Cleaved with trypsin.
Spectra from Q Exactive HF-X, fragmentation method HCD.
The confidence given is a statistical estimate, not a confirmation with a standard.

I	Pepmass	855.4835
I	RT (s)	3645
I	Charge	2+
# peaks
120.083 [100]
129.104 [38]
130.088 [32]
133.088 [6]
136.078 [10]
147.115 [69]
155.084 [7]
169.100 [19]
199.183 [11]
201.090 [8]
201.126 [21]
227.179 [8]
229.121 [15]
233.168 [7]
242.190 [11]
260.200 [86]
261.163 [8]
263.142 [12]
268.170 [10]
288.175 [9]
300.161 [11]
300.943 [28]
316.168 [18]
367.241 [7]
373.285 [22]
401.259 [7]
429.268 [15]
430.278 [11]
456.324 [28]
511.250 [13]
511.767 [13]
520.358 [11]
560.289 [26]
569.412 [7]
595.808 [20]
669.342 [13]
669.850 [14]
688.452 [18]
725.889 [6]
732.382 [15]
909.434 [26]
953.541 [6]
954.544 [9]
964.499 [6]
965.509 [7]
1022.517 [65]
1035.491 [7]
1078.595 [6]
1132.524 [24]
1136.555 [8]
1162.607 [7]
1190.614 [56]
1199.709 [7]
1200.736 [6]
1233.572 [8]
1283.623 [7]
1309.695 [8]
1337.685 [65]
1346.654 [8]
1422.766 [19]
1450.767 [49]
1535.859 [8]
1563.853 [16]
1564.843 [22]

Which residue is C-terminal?
Residue: lysine (K).

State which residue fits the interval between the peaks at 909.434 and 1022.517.
Gap 113.083: leucine or isoleucine (L/I), residue mass 113.084.

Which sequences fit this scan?
[-17.0265]-QWGRPATELPAFIIK 0.99

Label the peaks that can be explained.
Imm-F 120.08; y_2 260.20; y_1 147.12; b_12 1337.69; b_9 1022.52; b_11 1190.61; b_13 1450.77; y_1-H2O 129.10; y_1-NH3 130.09; b_10++ 560.29; b_8 909.43; b_14 M+1 1564.84; y_3 373.29; b_11++ 595.81; a_13 1422.77; int. PA 169.10; int. PAF 316.17; y_6 688.45; b_14 1563.85; b_12++ M+1 669.85; b_9++ 511.77; b_4 511.25; b_12++ 669.34; int. II-CO 199.18; y_2-H2O 242.19; y_4 520.36; a_14 1535.86; int. FI 261.16; a_12 1309.70; int. II 227.18; int. FI-CO 233.17; y_11 1199.71; b_13++ 725.89

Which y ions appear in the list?
y1, y2, y3, y4, y6 and y11.

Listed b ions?
b4, b8, b9, b10, b11, b12, b13 and b14.